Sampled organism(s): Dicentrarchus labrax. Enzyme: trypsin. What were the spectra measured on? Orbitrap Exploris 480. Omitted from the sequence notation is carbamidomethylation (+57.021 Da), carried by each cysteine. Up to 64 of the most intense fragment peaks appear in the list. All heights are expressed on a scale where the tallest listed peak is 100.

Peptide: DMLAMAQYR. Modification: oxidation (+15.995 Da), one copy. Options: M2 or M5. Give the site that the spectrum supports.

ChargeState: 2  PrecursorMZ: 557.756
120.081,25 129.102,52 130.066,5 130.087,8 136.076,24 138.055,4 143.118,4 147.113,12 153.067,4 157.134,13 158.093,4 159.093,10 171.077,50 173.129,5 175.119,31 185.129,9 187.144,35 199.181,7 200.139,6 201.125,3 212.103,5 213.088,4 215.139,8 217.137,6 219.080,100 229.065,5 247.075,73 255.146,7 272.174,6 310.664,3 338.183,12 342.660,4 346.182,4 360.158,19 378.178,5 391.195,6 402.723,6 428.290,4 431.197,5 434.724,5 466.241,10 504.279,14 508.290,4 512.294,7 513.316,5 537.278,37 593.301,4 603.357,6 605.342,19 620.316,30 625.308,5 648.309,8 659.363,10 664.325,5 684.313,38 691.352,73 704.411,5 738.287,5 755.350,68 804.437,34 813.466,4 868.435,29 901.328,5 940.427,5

b2 at 247.075, y5 at 684.313 and y6 at 755.350 will fit M5 but will not fit M2. Assigned site M5: DMLAM(+15.99)AQYR.

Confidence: 0.99
Peaks accounted for: {"175.119": "y1 +R", "338.183": "y2 +Y", "466.241": "y3 +Q", "537.278": "y4 +A", "684.313": "y5 +M(+15.99)", "342.660": "y5++", "755.350": "y6 +A", "378.178": "y6++", "868.435": "y7 +L", "434.724": "y7++", "247.075": "b2 +DM", "360.158": "b3 +L", "431.197": "b4 +A", "158.093": "y1-NH3", "620.316": "y5-CH4SO", "310.664": "y5-CH4SO++", "691.352": "y6-CH4SO", "346.182": "y6-CH4SO++", "804.437": "y7-CH4SO", "402.723": "y7-CH4SO++", "229.065": "b2-H2O", "219.080": "a2", "157.134": "int LA-CO", "185.129": "int LA", "136.076": "imm. Y"}